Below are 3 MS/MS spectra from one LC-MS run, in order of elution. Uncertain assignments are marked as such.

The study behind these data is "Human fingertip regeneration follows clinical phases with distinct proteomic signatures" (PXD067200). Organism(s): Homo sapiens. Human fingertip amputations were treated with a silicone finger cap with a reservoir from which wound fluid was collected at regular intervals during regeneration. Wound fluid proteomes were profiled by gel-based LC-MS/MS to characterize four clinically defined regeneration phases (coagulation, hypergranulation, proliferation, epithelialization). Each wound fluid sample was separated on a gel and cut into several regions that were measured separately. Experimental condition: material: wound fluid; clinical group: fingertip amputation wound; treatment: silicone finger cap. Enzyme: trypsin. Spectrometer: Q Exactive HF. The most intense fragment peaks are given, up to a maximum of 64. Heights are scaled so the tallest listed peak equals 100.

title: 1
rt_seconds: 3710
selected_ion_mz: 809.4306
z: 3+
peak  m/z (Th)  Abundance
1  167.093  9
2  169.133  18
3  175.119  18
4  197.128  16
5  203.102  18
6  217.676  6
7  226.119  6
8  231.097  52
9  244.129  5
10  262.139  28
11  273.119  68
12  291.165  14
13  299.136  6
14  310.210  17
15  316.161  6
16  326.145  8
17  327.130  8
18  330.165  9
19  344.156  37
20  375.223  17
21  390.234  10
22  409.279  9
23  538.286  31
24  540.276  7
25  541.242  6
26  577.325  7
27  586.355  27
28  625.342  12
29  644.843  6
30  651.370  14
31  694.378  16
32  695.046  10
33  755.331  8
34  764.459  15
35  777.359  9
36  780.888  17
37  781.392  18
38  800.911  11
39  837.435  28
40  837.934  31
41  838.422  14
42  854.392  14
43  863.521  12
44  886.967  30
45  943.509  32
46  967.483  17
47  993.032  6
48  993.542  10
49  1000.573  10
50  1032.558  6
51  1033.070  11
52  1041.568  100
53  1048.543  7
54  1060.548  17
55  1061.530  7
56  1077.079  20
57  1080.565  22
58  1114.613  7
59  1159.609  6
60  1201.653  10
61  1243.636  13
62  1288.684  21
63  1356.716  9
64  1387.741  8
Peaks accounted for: y1 +R = 175.119, y13(2+) = 781.392, y14(2+) +I = 837.934, y17(2+) +VLV = 993.542, b3 +SGQ = 273.119, b4 +A = 344.156, b6 +PV = 540.276, y18-H2O(2+) = 1033.070, b4-H2O = 326.145, b4-NH3 = 327.130, a4 = 316.161, int(PVL) = 310.210, int(PVLV) = 409.279
Ranking:
1) SGQAPVLVIYEDSKRPS[+27.9949]GIPER: 15%
2) SGQAPVLVIYEDS[+27.9949]KRPSGIPER: 15%
3) SGQAPVLVIYEDSK[+27.9949]RPSGIPER: 5%
The peaks do not settle the modification site.
Neutral mass: 2425.270 Da

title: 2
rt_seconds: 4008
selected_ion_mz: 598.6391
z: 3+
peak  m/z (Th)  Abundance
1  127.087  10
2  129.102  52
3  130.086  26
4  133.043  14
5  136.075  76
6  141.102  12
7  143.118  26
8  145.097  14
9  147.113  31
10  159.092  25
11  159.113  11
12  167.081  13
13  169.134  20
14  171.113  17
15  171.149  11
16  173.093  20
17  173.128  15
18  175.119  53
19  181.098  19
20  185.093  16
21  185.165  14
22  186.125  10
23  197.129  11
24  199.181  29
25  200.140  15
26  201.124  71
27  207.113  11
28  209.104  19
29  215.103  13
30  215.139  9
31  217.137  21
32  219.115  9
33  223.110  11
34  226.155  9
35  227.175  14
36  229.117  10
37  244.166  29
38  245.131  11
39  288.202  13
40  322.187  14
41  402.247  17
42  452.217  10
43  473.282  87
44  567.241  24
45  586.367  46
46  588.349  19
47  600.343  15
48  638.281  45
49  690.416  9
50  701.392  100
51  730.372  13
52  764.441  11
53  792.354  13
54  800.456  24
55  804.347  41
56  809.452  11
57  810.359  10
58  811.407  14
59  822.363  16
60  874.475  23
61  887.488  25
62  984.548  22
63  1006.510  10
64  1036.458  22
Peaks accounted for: y1 +R = 175.119, y2 +I = 288.202, y3 +N = 402.247, y4 +A = 473.282, y5 +I = 586.367, y6 +D = 701.392, y7 +V = 800.456, y8 +S = 887.488, y9 +P = 984.548, y15(2+) = 811.407, b2 +AT = 173.093, b8 = 810.359, b8-H2O = 792.354, a2 = 145.097, int(PPQED) = 567.241, int(PPQEDA) = 638.281
Ranking:
1) ATPPQEDAPSVDIANIR: 99%
Elemental formula: C76H124N22O28
Neutral mass: 1792.895 Da

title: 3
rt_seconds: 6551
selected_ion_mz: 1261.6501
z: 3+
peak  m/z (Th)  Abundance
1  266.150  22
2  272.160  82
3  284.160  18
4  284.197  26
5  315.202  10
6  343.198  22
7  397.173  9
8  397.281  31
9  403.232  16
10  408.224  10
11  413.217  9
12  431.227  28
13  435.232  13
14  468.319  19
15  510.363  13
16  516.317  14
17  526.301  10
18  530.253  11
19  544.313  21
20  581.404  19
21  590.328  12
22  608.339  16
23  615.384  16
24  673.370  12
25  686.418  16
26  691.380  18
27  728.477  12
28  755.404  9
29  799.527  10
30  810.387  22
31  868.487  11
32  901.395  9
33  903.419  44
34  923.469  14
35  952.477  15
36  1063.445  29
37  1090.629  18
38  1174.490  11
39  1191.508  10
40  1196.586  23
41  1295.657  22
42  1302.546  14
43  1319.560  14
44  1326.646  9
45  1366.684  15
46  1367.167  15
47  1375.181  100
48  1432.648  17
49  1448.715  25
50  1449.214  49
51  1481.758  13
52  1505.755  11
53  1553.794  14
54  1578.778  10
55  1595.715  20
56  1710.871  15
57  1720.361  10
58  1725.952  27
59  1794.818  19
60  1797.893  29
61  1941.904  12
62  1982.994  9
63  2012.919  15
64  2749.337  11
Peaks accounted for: y3 +YPR = 435.232, y6 +NNF = 810.387, y7 +L = 923.469, y9 +C[+57.0215]L = 1196.586, y10 +V = 1295.657, y12 +SV = 1481.758, y15 +GTA = 1710.871, y16 +S = 1797.893, y25(2+) = 1449.214, y26(2+) +I = 1505.755, b3 +TVA = 272.160, b4 +A = 343.198, y24-H2O(2+) = 1366.684, y24-NH3(2+) = 1367.167, b7-H2O = 608.339, b8-H2O = 755.404, b9-H2O = 868.487, a4 = 315.202, int(PSV-H2O) = 266.150, int(PSV) = 284.160, int(PPSD) = 397.173, int(PSVF) = 431.227, int(PSVFI) = 544.313, int(PSVFIF) = 691.380
Ranking:
1) TVAAPSVFIFPPSDEQLK[+58.0055]SGTASVVC[+57.0215]LLNNFYPR: 35%
Neutral mass: 3781.928 Da